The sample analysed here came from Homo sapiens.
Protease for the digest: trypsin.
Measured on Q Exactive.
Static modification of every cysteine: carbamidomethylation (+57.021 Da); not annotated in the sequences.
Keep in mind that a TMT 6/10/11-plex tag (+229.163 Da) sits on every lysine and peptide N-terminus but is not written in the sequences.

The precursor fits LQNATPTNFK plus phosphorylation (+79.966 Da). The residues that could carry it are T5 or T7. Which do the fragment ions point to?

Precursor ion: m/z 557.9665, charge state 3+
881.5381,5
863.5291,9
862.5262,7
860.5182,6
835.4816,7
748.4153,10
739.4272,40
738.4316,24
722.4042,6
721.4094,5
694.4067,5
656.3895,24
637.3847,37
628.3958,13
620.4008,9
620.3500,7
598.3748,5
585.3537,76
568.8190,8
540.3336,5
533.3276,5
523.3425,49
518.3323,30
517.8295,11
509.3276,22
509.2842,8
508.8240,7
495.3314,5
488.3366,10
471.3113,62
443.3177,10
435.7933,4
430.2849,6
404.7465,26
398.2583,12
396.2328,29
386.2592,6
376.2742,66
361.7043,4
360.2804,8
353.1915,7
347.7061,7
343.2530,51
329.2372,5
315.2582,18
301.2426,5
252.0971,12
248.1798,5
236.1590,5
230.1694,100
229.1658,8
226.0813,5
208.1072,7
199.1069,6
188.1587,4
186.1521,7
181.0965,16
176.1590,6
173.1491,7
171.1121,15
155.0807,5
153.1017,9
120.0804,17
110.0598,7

The residue carrying it is T5: LQNAT[+79.9663]PTNFK. Agreement with y4 at 738.4316 and y5 at 835.4816 is found for T5 but not for T7.

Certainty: 0.99
Peak identities: 230.1694 [tag ion] | 585.3537 [b3] | 376.2742 [y1] | 471.3113 [b2] | 343.2530 [b1] | 523.3425 [y2] | 739.4272 [b5-H3PO4] | 637.3847 [y3] | 738.4316 [y4] | 656.3895 [b4] | 315.2582 [a1] | 120.0804 [Imm-F] | 181.0965 [int PT-H2O] | 171.1121 [int PT-CO] | 628.3958 [a4] | 443.3177 [a2] | 835.4816 [y5] | 199.1069 [int PT] | 721.4094 [y4-NH3]